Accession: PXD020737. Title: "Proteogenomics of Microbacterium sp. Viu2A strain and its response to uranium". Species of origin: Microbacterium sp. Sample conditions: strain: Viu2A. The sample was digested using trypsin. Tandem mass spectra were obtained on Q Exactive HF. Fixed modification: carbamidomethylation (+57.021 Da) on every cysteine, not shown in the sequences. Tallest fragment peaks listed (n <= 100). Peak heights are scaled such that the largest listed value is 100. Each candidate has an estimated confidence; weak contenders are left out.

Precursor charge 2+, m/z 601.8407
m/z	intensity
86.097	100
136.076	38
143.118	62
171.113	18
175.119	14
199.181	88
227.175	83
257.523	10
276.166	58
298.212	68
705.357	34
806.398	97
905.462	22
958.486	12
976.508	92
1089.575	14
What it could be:
- ILAVTSLNDTR 99%
Error: +0.2 ppm; Cleavages seen: 7 of 10; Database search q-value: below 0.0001; Precursor neutral mass: 1201.667 Da
Assignments: 86.097 = imm L/I, 143.118 = internal AV-CO, 171.113 = internal AV, 175.119 = y1, 199.181 = a2, 227.175 = b2, 276.166 = y2, 298.212 = b3, 705.357 = y6, 806.398 = y7, 905.462 = y8, 958.486 = y9-H2O, 976.508 = y9, 1089.575 = y10